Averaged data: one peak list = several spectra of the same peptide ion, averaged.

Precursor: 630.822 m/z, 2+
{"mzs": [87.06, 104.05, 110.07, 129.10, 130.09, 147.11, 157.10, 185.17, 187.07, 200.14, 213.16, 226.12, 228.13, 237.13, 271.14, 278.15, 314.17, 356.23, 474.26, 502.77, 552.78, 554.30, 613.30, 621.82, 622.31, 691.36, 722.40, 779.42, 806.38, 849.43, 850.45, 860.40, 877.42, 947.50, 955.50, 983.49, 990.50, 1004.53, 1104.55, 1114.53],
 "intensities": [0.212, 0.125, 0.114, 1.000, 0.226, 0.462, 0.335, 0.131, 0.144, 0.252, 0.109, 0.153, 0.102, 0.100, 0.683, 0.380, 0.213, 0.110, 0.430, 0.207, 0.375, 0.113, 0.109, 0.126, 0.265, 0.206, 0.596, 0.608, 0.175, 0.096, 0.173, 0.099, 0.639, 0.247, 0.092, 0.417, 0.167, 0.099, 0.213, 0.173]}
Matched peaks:
87.06 imm(N)
104.05 imm(M)
129.10 a2+
130.09 y1-NH3+
147.11 y1+
157.10 b2+
187.07 internal AD
200.14 internal NI-CO
228.13 internal NI
271.14 b3+
278.15 y2+
552.78 y9++
621.82 prec-H2O++
622.31 prec-NH3++
691.36 y5+
806.38 y6+
860.40 y7-NH3+
877.42 y7+
955.50 a9+
983.49 b9+
990.50 y8+
1104.55 y9+
1114.53 b10+
First choice: GVNIADRQEMK
Certainty: almost certain, 99%
Alternatives: none in contention
Formula: C51H89N17O18S
Share of listed intensity explained: 66%
Backbone bonds with an ion: 7 of 10
From protein: Uncharacterized oxidoreductase YdhV (ydhV, P76192)
Position in protein: 207-217
Organism: Escherichia coli
Residues whose order the peaks leave open: G1-V2, R7-E9

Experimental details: The biological source of the sample is Escherichia coli. Fragmentation = HCD.